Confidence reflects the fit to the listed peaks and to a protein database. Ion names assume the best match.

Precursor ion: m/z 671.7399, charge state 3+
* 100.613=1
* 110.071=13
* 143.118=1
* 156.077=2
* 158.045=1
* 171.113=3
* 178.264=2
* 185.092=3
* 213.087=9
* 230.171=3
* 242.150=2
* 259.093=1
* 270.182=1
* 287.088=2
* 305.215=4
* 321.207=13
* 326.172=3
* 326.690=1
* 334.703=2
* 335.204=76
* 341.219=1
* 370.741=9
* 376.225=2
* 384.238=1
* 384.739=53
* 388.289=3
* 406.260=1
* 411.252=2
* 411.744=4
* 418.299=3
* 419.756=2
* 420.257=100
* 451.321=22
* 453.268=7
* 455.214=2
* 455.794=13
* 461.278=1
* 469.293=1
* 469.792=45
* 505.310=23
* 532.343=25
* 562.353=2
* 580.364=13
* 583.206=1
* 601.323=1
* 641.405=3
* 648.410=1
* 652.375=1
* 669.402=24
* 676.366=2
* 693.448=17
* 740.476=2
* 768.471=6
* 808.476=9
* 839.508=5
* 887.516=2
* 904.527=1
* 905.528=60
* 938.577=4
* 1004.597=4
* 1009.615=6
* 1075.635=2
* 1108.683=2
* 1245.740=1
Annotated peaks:
110.071 immonium H
143.118 internal-VA-CO
171.113 internal-VA
185.092 internal-PD-CO
213.087 internal-PD
242.150 internal-AVA
270.182 internal-VAV
305.215 intact tag
326.172 internal-PDL
326.690 b3-NH3(2+)
335.204 b3(2+)
341.219 internal-VAVA
376.225 b4-NH3(2+)
384.739 b4(2+)
411.252 b5-H2O(2+)
411.744 b5-NH3(2+)
418.299 b1
420.257 b5(2+)
451.321 y1
453.268 y5(2+)
455.214 internal-PDLE
461.278 b6-NH3(2+)
469.792 b6(2+)
505.310 b7(2+)
532.343 b2
562.353 y2-H2O
580.364 y2
641.405 a3
652.375 b3-NH3
669.402 b3
693.448 y3
740.476 a4
768.471 b4
808.476 y4
839.508 b5
887.516 y5-H2O
905.528 y5
938.577 b6
1004.597 y6
1009.615 b7
1075.635 y7
1108.683 b8
1245.740 y9
Best candidate: [+304.2071]-LNHVAVAVPDLEK[+304.2071] - near certain, 99%
Elemental formula: C79[13C]14H155N19[15N]4O25 | Error: +3.1 ppm | Matched intensity: 90% | Species: Mus musculus | Observed mass: 2012.198 Da

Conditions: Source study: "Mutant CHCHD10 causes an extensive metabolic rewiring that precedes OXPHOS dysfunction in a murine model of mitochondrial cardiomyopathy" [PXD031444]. Origin (species): Mus musculus. Experimental condition: material: heart. enzyme=trypsin. These are HCD spectra acquired on Orbitrap Fusion Lumos.